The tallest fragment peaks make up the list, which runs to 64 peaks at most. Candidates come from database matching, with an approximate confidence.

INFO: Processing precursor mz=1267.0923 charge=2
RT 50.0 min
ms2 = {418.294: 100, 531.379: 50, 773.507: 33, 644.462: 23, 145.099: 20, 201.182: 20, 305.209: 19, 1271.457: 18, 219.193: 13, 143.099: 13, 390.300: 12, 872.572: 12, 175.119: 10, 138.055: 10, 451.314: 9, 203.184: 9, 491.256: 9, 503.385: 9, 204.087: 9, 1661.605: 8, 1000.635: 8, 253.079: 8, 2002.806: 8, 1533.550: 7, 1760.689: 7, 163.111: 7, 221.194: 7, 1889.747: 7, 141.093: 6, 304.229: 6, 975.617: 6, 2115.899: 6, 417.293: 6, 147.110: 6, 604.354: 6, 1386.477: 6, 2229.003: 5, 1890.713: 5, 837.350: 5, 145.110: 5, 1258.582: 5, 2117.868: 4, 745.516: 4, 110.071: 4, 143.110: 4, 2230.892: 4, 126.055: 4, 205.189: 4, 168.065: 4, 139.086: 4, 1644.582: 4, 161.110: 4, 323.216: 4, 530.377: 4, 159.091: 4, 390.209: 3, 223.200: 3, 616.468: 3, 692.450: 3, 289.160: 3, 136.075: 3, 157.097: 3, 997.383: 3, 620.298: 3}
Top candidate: (itraq8)-LILEVQFDC(cam)NC(cam)GC(cam)ETTNR
Certainty: 99%
Elemental formula: C97[13C]7H169N30[15N]O36S3 | Error: -0.5 ppm | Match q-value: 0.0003 | From protein: Integrin beta (K9JDL3) | Protein positions: 444-461 | Species: Penaeus vannamei | Precursor neutral mass: 2532.170 Da | Residues the ladder does not order: C9-N10, G12-C13
Matched peaks:
175.12	y1
289.16	y2
390.21	y3
390.30	a1
418.29	b1
491.26	y4
503.39	a2
531.38	b2
616.47	a3
620.30	y5
644.46	b3
773.51	b4
837.35	y7
872.57	b5
997.38	y8
1000.64	b6
1258.58	p-NH3 2+
1271.46	y10
1386.48	y11
1533.55	y12
1644.58	y13-NH3
1661.61	y13
1760.69	y14
1889.75	y15
2002.81	y16
2115.90	y17

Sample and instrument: Sampled organism(s): Penaeus vannamei. Experimental condition: material: hepatopancreas; treatment: white spot syndrome virus infection; time: 12 h post infection. The sample was digested using trypsin. The mass spectrometer was Q Exactive HF.